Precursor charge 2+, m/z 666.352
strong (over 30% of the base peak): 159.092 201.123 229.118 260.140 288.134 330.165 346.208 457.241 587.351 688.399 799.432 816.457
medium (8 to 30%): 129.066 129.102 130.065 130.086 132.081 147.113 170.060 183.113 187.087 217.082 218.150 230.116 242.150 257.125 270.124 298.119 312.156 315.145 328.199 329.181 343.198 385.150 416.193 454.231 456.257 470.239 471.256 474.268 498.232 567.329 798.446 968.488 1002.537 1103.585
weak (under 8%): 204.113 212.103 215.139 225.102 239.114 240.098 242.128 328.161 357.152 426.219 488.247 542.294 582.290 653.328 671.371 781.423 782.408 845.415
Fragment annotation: 147.113 is y1 +K | 218.150 is y2 +A | 346.208 is y3 +Q | 474.268 is y4 +Q | 587.351 is y5 +L | 688.399 is y6 +T | 816.457 is y7 +Q | 1002.537 is y8 +W | 1103.585 is y9 +T | 229.118 is b2 +LD | 330.165 is b3 +T | 129.102 is y1-H2O | 130.086 is y1-NH3 | 328.199 is y3-H2O | 329.181 is y3-NH3 | 456.257 is y4-H2O | 457.241 is y4-NH3 | 671.371 is y6-NH3 | 798.446 is y7-H2O | 799.432 is y7-NH3 | 312.156 is b3-H2O | 498.232 is b4-H2O | 968.488 is b8-H2O | 201.123 is a2 | 215.139 is internal TL | 217.082 is internal DT | 242.150 is internal LQ | 257.125 is internal QQ | 260.140 is internal TW-CO | 270.124 is internal TW-H2O | 288.134 is internal TW | 315.145 is internal WQ | 328.161 is internal QQA | 343.198 is internal QTL | 416.193 is internal TWQ | 471.256 is internal QTLQ | 159.092 is imm(W)
Candidate peptides:
- LDTWQTLQQAK, probability 99%
Mods: none
Chemical formula: C59H94N16O19
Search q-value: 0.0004
Source protein: Extended synaptotagmin-1 isoform X1 (LOC118262409, A0A9R0EFH1)
Protein positions: 403-413
Taxon: Spodoptera frugiperda

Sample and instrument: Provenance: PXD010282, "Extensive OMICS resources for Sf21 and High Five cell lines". The study's record names Spodoptera frugiperda and Trichoplusia ni. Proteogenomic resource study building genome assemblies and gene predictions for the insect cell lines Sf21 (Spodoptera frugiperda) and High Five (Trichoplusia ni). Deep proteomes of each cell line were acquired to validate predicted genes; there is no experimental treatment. Experimental condition: strain: Sf21; material: cells; extract: tryptic peptides, high pH reversed-phase prefractionated; method: MaxQuant Andromeda peak list, HCD FTMS. The proteins had been digested by trypsin. Peaks come from MaxQuant's processed lists, in which most multiply charged fragments are given as 1+.